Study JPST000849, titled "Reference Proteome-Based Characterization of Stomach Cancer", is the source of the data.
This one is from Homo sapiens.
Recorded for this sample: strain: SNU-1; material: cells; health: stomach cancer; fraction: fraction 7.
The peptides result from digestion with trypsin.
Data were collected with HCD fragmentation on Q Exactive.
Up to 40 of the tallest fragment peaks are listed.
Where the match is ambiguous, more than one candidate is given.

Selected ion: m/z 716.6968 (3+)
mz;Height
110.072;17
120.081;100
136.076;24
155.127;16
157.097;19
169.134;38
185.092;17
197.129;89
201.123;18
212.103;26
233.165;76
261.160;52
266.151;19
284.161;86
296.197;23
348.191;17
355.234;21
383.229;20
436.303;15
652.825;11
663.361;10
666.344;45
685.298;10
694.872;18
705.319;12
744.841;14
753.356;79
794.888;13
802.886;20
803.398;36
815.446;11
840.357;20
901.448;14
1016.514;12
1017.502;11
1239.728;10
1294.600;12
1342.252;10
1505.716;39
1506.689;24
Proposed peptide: FLSPVVPNYDNVHPNYHK[+8.0142] - 99%
Chemical formula: C94[13C]6H142N24[15N]2O27
Calculated monoisotopic mass: 2147.0680 Da
Error: +0.3 ppm
Intensity explained: 81%
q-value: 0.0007
Residues whose order the peaks leave open: F1-L2, P4-V5, P7-N8, Y9-D10, N11-V12, P14-H17
Peak identities:
110.072,H immonium
120.081,F immonium
136.076,Y immonium
155.127,y(1)
157.097,int SP-CO
169.134,int PV-CO
185.092,int SP
197.129,int PV
201.123,int LS
212.103,int PN
233.165,a(2)
261.160,b(2)
266.151,int SPV-H2O
284.161,int SPV
296.197,int PVV
348.191,b(3)
383.229,int SPVV
666.344,y(5)
744.841,y(12)-NH3++
753.356,y(12)++
802.886,y(13)++
803.398,y(6)
1016.514,y(8)
1294.600,y(10)
1505.716,y(12)